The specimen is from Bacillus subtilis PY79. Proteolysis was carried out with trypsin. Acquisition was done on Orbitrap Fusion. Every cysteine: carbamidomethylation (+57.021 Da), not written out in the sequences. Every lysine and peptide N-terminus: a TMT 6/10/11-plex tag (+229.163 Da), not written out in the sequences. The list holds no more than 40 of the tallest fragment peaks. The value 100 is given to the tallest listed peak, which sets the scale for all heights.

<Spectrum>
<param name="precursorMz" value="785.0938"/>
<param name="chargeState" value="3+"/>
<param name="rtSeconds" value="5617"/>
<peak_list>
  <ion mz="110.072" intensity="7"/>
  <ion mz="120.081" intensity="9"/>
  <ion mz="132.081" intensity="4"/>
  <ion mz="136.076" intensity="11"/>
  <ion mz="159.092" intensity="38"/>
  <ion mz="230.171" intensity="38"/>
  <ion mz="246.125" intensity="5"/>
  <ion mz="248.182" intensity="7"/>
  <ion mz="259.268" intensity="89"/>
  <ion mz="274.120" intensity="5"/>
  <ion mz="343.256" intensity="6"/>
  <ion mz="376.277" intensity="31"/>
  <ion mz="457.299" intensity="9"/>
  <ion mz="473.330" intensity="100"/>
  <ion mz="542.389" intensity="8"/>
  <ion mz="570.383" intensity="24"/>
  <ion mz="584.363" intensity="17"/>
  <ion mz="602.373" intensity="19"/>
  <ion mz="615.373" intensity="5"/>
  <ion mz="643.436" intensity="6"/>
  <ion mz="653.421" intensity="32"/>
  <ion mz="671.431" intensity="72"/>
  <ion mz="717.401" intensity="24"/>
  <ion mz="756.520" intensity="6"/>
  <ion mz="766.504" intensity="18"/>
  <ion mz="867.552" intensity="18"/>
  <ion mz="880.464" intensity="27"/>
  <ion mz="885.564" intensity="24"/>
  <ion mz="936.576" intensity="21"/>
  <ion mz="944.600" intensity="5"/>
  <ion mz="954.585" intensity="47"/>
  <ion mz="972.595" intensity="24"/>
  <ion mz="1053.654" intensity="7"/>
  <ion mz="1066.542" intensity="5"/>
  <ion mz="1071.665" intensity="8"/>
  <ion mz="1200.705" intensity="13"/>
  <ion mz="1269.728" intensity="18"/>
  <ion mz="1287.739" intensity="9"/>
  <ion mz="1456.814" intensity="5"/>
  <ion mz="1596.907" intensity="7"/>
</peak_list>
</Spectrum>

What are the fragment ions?
y1+ (376.277), y2+ (473.330), y3+ (602.373), y4+ (717.401), y5+ (880.464), y6+ (1066.542), b1+ (343.256), b3+ (457.299), b4+ (570.383), b5+ (671.431), b7+ (885.564), b8+ (972.595), b9+ (1071.665), b10+ (1200.705), b11+ (1287.739), y3-H2O+ (584.363), b5-H2O+ (653.421), b6-H2O+ (766.504), b7-H2O+ (867.552), b8-H2O+ (954.585), b9-H2O+ (1053.654), b11-H2O+ (1269.728), a4+ (542.389), a5+ (643.436), a8+ (944.600), internal SW-CO (246.125), internal SW (274.120), imm Y (136.076), imm W (159.092), tag ion (230.171)

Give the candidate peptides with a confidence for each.
LGGLTITSVESWYDEPK, 0.99

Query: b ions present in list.
b1, b3, b4, b5, b7, b8, b9, b10 and b11.

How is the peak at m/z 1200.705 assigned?
m/z: 1200.705 | Ion: b10+ | Description: the first 10 residues (LGGLTITSVE), charge 1+

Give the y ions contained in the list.
y1, y2, y3, y4, y5 and y6.

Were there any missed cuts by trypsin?
No missed cleavages.